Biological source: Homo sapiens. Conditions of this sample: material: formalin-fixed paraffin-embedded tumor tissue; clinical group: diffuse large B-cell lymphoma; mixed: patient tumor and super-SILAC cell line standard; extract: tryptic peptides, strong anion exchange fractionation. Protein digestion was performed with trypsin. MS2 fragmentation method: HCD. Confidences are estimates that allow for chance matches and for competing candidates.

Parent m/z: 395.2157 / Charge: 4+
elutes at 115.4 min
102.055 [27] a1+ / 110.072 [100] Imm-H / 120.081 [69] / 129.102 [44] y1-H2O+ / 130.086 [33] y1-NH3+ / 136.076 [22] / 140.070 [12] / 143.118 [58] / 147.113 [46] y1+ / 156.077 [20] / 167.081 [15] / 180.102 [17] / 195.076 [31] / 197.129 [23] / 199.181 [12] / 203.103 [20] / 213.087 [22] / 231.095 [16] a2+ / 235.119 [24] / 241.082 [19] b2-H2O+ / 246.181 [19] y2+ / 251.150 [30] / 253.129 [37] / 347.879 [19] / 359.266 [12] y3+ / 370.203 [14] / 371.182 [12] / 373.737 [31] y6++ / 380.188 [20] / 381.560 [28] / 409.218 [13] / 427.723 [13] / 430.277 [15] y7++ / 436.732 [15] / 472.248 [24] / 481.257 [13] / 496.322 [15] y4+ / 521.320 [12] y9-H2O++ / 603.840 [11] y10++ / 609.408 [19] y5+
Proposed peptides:
#1 EELM(+15.99)EALHLHLVK [high]
Chemical formula: C70H116N18O21S | Monoisotopic mass: 1576.8283 Da | Precursor error: +3.4 ppm | Explained intensity: 42% | Source protein: Tumor necrosis factor alpha-induced protein 2 (TNFAIP2, Q03169) | Residues: 515-527 | Measured neutral mass: 1576.834 Da | Stretches of unproven order: E1-L3, M4-A6